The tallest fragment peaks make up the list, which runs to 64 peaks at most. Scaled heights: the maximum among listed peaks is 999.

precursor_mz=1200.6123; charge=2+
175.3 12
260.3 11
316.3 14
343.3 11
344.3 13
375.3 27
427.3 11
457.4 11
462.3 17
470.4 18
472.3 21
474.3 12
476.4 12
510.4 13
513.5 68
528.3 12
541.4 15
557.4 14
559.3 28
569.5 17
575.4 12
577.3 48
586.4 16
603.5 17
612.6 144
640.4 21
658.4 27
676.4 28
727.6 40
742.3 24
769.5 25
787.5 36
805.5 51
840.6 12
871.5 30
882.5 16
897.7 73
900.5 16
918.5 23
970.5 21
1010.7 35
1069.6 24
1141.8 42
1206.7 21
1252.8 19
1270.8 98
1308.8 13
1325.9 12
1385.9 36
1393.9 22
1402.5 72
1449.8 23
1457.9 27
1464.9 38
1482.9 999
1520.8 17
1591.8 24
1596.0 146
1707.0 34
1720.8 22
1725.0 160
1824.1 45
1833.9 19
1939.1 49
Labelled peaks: 462.3 (b4); 513.5 (y4); 559.3 (b5-H2O); 577.3 (b5); 612.6 (y5); 658.4 (b6-H2O); 676.4 (b6); 727.6 (y6); 742.3 (y13(2+)); 787.5 (b7-H2O); 805.5 (b7); 840.6 (y7); 897.7 (y8); 900.5 (b8-H2O); 918.5 (b8); 1010.7 (y9); 1141.8 (y10); 1252.8 (y11-H2O); 1270.8 (y11); 1385.9 (y12); 1464.9 (y13-H2O); 1482.9 (y13); 1596.0 (y14); 1707.0 (y15-H2O); 1725.0 (y15); 1824.1 (y16); 1939.1 (y17)
Candidate sequences:
#1 TTMQDVEIPDEMIGIDVPLKR, 99%
Intensity explained: 77%; Measured neutral mass: 2399.210 Da

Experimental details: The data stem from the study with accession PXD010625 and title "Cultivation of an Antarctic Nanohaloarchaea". Conditions of this sample: run type: fraction series; organism: Candidatus Nanohaloarchaeum antarcticus with Halorubrum lacusprofundi (enrichment co-culture); material: cells (whole cell protein extract); extract: SDS-PAGE gel slice, in-gel trypsin digest; fraction: gel slice 52-95 kDa. Digestion: trypsin. Recorded on Orbitrap Fusion Lumos. MS2 resolution: low (0.5 m/z tolerance).